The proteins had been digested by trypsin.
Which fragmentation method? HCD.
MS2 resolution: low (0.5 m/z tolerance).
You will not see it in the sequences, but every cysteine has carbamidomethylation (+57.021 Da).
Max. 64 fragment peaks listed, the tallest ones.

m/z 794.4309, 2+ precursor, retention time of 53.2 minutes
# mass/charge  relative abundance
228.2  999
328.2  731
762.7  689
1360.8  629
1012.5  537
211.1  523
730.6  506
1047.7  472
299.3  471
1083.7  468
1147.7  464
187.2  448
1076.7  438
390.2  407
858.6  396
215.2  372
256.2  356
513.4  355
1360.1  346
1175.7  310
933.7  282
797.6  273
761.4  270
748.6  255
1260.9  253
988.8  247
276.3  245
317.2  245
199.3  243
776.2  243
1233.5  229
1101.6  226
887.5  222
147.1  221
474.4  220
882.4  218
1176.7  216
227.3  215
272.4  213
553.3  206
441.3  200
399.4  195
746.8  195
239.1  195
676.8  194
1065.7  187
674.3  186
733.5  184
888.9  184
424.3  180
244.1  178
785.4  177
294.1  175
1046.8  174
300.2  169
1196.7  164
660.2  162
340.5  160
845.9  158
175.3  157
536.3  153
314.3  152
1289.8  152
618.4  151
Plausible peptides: {"TILIANTSNM[Oxidation]PVAAR": 0.99}
Modifications: oxidation on M10
Organism: Deinococcus radiodurans
Residues the ladder does not order: T1-I2, N6-N9, P11-V12
Identified fragments: 175.3 y1, 317.2 y3, 513.4 y5, 660.2 y6, 1076.7 y10, 1147.7 y11, 1260.9 y12, 215.2 b2, 328.2 b3, 441.3 b4, 228.2 y2-H2O, 299.3 y3-H2O, 399.4 y4-NH3, 797.6 b8-NH3, 187.2 a2, 785.4 p-H2O^2